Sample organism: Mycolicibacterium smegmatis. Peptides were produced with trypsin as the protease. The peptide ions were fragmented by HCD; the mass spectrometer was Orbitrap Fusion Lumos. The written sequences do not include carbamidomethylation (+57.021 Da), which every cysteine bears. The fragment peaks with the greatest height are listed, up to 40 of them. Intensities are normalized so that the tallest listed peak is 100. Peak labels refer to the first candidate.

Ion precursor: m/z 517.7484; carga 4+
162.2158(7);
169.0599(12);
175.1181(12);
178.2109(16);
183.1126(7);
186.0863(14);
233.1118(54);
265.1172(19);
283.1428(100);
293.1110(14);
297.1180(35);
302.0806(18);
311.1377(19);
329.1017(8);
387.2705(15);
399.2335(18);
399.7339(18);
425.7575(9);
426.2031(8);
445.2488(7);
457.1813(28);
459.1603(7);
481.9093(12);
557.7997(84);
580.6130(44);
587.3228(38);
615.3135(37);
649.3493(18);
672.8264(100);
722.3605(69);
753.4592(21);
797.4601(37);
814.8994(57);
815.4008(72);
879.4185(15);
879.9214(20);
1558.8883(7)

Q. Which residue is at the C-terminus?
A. Arginine, written R.

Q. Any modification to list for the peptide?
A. No modifications to list.

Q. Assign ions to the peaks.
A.
175.1181: y1 +R
387.2705: y3 +LV
649.3493: y5 +MM
557.7997: y9^2+
615.3135: y10^2+ +D
672.8264: y11^2+ +D
722.3605: y12^2+ +V
481.9093: y12^3+
814.8994: y14^2+ +GQ
879.4185: y15^2+ +E
311.1377: b2 +FY
283.1428: a2
186.0863: int(GQ)
265.1172: int(YE-CO)
293.1110: int(YE)
815.4008: y14^2+ 13C
879.9214: y15^2+ 13C

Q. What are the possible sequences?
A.
* FYEGQVDDARHTMMLVR: almost certain